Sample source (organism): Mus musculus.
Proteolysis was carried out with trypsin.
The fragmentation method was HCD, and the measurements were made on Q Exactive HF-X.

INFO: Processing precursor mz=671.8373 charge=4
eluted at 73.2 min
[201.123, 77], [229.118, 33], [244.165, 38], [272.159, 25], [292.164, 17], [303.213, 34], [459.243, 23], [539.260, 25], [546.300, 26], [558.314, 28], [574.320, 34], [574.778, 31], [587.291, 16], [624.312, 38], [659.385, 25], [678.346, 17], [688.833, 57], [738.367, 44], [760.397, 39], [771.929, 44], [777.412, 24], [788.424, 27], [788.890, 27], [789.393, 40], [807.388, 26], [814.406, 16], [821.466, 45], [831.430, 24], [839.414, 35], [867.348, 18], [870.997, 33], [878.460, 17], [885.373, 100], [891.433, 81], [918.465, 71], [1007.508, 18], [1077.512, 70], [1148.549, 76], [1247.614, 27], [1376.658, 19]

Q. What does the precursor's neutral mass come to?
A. Result 2683.320 Da; calc: (m/z − 1.00728) × 4.

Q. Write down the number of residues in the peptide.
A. The peptide is 23 residues long.

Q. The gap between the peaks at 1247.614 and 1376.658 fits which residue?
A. It works out to 129.044, which fits glutamate (E) (residue mass 129.043).

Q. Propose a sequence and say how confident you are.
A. TVYKGLDTETTVEVAWCELQDRK (confidence 99%)

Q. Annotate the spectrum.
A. y2 at 303.213; y4 at 546.300; y5 at 659.385; y6 at 788.424; y7 at 891.433; y8 at 1077.512; y8++ at 539.260; y9 at 1148.549; y9++ at 574.778; y10 at 1247.614; y10++ at 624.312; y11 at 1376.658; y11++ at 688.833; y12++ at 738.367; y13++ at 788.890; y14++ at 839.414; b2 at 201.123; b7 at 777.412; b8 at 878.460; b9 at 1007.508; internal LD at 229.118; internal YK at 292.164; y13++ iso1 at 789.393
Probable co-eluting peptide: YYRESADPLSAWLQDAK/3 at m/z 671.66, with y5 at 574.320; y6 at 760.397; y7 at 831.430; b7 at 885.373; y8 at 918.465